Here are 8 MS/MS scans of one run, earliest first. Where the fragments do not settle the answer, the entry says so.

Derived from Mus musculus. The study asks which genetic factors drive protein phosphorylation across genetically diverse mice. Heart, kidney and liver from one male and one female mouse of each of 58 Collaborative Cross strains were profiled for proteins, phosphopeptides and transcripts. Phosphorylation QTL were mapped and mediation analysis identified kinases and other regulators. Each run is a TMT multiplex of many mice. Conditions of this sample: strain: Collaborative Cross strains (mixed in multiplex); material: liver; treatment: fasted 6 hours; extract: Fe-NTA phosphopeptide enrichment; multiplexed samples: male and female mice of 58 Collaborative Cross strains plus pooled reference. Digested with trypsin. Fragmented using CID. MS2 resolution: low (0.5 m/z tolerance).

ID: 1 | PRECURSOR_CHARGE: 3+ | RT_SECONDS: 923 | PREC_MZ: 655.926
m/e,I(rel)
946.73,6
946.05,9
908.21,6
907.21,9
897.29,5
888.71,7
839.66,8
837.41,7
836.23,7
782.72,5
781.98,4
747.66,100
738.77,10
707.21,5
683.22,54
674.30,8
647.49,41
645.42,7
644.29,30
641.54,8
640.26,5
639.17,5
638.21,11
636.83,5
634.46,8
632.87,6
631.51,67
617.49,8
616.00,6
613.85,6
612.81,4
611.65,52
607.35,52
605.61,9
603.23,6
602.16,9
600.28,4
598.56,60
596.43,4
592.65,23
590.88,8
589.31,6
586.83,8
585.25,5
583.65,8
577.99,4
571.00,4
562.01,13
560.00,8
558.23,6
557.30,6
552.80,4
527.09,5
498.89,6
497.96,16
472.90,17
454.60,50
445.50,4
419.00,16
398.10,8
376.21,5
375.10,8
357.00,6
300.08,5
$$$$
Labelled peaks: y4-98 (375.10), y4 (472.90), b8^2+ (497.96), b9^2+ (562.01), y5 (602.16), b11^2+ (683.22), b5 (707.21), b12^2+ (747.66), b6 (836.23), b14-98^2+ (839.66), b7 (907.21), b7 isotope (908.21), b15^2+ (946.05)
ID: (+229.16)-SSSSEEASQELES(+79.97)DDG [90%]
Modified residues: a TMT 6/10/11-plex tag on the N-terminus and phosphorylation on S13
Source protein: PTB-containing, cubilin and LRP1-interacting protein (Pid1, Q3UBG2)

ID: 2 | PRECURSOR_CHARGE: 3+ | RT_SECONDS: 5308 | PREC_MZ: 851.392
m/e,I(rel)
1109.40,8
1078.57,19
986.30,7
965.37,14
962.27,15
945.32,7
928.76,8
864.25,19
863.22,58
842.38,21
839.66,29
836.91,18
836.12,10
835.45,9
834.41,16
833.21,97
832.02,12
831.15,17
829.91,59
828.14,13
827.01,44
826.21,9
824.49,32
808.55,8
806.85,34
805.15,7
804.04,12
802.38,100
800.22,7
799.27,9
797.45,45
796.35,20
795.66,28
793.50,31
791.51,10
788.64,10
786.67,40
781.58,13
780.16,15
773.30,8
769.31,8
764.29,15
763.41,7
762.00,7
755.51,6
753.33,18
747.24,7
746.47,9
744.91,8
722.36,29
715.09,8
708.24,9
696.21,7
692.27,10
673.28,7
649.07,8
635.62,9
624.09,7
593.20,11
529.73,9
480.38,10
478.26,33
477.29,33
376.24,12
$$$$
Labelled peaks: y1 (376.24), y2 (477.29), b11-98^2+ (673.28), b4 (696.21), b11^2+ (722.36), y11^2+ (769.31), b12-18^2+ (786.67), b12^2+ (795.66), y5 (863.22), y5 isotope (864.25), y14^2+ (928.76), y6-17 (945.32), y6 (962.27), y15^2+ (986.30), y17^2+ (1078.57), y7 (1109.40)
ID: (+229.16)-S(+79.97)PSDM(+15.99)ATSGFHFVPC(+57.02)ETK(+229.16) [75%] / (+229.16)-SPS(+79.97)DM(+15.99)ATSGFHFVPC(+57.02)ETK(+229.16) [10%] / (+229.16)-SPSDM(+15.99)AT(+79.97)SGFHFVPC(+57.02)ETK(+229.16) [5%]
Source protein: Tetratricopeptide repeat protein 39B (Ttc39b, Q8BYY4)

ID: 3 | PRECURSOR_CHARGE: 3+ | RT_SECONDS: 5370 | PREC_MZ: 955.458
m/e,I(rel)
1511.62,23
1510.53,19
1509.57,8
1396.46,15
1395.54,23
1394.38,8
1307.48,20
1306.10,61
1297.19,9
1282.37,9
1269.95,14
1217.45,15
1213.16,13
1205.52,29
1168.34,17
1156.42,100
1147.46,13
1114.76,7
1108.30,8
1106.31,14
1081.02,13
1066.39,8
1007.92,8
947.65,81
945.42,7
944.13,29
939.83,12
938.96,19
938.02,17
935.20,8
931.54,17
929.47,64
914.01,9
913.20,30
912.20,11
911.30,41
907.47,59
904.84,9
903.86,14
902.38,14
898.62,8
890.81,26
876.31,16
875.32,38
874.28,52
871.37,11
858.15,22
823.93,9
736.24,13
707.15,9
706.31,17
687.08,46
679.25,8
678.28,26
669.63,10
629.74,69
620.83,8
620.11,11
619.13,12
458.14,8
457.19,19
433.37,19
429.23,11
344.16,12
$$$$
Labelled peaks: b1 (344.16), a2 (429.23), y2 (433.37), b2 (457.19), y4 (619.13), y11-98^2+ (629.74), y11^2+ (678.28), y12-98^2+ (687.08), y5 (706.31), y5 isotope (707.15), y15-18^2+ (871.37), y7 (874.28), y20^2+ (1156.42), b11 (1394.38), b12 (1509.57)
ID: (+229.16)-NLPSSMFVSSDDASRS(+79.97)PASGEGK(+229.16) [80%] / (+229.16)-NLPSSMFVSSDDAS(+79.97)RSPASGEGK(+229.16) [15%]
Source protein: Lariat debranching enzyme (Dbr1, Q923B1)

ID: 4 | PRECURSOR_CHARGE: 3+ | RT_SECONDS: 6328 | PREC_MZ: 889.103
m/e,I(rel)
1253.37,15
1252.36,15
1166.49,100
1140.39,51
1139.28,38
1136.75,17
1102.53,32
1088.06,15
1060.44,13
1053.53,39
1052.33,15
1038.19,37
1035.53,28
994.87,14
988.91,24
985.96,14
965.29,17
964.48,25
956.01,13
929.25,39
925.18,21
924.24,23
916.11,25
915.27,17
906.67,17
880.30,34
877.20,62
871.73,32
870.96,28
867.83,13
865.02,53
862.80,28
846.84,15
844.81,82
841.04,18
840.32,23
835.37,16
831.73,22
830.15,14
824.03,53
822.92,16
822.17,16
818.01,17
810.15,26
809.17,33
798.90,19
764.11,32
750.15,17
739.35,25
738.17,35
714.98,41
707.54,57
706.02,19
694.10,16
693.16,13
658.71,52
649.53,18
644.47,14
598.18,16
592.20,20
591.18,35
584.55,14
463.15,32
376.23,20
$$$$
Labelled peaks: y1 (376.23), y2 (463.15), b10-98^2+ (584.55), y3 (591.18), b4-98 (598.18), b11^2+ (707.54), b12-98^2+ (714.98), y4 (738.17), b12^2+ (764.11), y5 (809.17), b14-98^2+ (822.17), y13^2+ (830.15), b14^2+ (871.73), b16-98^2+ (915.27), y6 (924.24), b15^2+ (929.25), b16^2+ (964.48), b17-98^2+ (988.91), b17^2+ (1038.19), y7 (1052.33), y8 (1139.28), y9 (1252.36)
ID: (+229.16)-LSS(+79.97)VSSHDSGFISQDAFQSK(+229.16) [25%] / (+229.16)-LS(+79.97)SVSSHDSGFISQDAFQSK(+229.16) [25%] / (+229.16)-LSSVS(+79.97)SHDSGFISQDAFQSK(+229.16) [25%] / (+229.16)-LSSVSS(+79.97)HDSGFISQDAFQSK(+229.16) [15%]
Source protein: Protein MTSS 1 (Mtss1, Q8R1S4)

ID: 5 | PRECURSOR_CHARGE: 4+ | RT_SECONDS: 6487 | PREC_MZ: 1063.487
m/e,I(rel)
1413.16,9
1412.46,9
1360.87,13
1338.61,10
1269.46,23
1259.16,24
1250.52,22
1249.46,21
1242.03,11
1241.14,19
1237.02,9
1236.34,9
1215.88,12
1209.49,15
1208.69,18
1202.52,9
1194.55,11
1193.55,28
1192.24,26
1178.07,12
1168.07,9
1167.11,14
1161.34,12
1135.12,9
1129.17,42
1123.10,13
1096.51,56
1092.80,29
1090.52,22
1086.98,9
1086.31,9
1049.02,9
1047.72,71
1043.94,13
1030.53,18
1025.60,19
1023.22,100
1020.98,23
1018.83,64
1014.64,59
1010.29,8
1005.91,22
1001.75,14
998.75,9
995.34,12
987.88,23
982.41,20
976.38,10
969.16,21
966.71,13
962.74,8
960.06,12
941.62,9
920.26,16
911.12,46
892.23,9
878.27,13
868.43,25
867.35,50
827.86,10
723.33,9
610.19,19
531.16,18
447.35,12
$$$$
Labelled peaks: y2 (447.35), b2 (531.16), y3 (610.19), y4 (723.33), y6 (867.35), y6 isotope (868.43), b5-98 (878.27), b13-98^2+ (911.12), b5 or y25^3+ (976.38), y7 (982.41), y20^2+ (1167.11), b19-98^2+ or y31^3+ (1241.14), y10 (1249.46), b20-98^2+ (1269.46)
ID: (+229.16)-WDS(+79.97)YDNFSGHREDGM(+15.99)EEVVGHTQGPLDGSLYAK(+229.16) [80%] / (+229.16)-WDSYDNFS(+79.97)GHREDGM(+15.99)EEVVGHTQGPLDGSLYAK(+229.16) [10%]
Source protein: Tensin-1 (Tns1, E9Q0S6)

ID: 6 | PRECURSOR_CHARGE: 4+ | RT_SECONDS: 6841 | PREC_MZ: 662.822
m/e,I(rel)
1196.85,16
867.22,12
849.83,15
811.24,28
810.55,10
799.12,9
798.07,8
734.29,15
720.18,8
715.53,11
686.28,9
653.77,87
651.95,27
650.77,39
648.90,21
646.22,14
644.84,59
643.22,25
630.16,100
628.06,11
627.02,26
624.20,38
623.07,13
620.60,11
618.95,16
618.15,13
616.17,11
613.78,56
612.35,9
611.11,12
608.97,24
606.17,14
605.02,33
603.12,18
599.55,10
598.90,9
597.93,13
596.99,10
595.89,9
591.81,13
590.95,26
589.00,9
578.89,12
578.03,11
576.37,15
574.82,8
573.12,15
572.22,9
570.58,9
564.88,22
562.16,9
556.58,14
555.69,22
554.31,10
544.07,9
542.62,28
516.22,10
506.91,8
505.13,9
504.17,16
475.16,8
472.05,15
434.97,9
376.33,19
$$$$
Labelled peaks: y1 (376.33)
ID: (+229.16)-SNS(+79.97)VGIQDAFPDGSDPTFQK(+229.16) [55%] / (+229.16)-S(+79.97)NSVGIQDAFPDGSDPTFQK(+229.16) [30%]
Source protein: AT-rich interactive domain-containing protein 1A (Arid1a, A2BH40)

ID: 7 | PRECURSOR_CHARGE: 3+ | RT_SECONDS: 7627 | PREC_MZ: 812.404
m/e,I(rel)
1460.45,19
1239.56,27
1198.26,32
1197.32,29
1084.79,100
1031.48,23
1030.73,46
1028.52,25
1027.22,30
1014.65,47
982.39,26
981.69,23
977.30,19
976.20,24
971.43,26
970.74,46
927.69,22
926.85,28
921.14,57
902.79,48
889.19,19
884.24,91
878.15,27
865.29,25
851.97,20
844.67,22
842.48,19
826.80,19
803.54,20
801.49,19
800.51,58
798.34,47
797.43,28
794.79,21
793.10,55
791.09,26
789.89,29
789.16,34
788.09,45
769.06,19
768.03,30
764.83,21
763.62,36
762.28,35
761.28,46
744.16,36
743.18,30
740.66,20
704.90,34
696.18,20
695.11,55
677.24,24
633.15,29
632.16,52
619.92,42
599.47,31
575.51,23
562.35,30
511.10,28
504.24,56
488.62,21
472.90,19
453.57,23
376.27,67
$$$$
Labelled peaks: y1 (376.27), y6^2+ (488.62), y2 (504.24), y7^2+ (562.35), b9^2+ (599.47), y8^2+ (619.92), y3 (632.16), y10^2+ (704.90), y4 (761.28), y12^2+ (798.34), b6-98 (800.51), b6-98 isotope (801.49), b14^2+ (902.79), y6 (976.20), y6 isotope (977.30), y15^2+ or b16-98^2+ (981.69), b7 (1027.22), b16^2+ (1030.73), b9 (1197.32)
ID: (+229.16)-IMS(+79.97)SIGEGIDFSQEQQK(+229.16) [50%] / (+229.16)-IMSS(+79.97)IGEGIDFSQEQQK(+229.16) [45%]

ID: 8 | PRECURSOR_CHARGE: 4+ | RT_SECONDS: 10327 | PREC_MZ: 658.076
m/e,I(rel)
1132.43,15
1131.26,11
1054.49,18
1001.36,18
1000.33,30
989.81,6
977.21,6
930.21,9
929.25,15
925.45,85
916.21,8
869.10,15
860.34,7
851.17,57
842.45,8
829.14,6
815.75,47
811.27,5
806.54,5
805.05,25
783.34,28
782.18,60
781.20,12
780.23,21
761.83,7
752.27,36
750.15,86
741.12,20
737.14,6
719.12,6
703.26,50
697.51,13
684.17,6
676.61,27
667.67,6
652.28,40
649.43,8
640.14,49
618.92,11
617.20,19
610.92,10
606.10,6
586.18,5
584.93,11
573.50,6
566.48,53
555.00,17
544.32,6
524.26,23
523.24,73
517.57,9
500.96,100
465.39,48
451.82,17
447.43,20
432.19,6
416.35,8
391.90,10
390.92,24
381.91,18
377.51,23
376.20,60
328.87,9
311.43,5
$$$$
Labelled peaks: y1 (376.20), y5^2+ (447.43), y2 (523.24), y2 isotope (524.26), y7^2+ (555.00), y8^2+ (618.92), b9^2+ (640.14), y3 (652.28), y9^2+ (676.61), b5-98 (684.17), b10^2+ (697.51), y10^2+ (750.15), b11-18^2+ (752.27), y4 (780.23), y4 isotope (781.20), b5 (782.18), b5 isotope (783.34), b12^2+ (805.05), y11^2+ (815.75), y12^2+ (851.17), b13^2+ (869.10), b14^2+ (925.45), b6 (929.25), b6 isotope (930.21), b15^2+ (989.81), b7 (1000.33), b7 isotope (1001.36), b8 (1131.26)
ID: (+229.16)-ATS(+79.97)NVFAMFDQSQIQEFK(+229.16) [70%] / (+229.16)-AT(+79.97)SNVFAMFDQSQIQEFK(+229.16) [30%]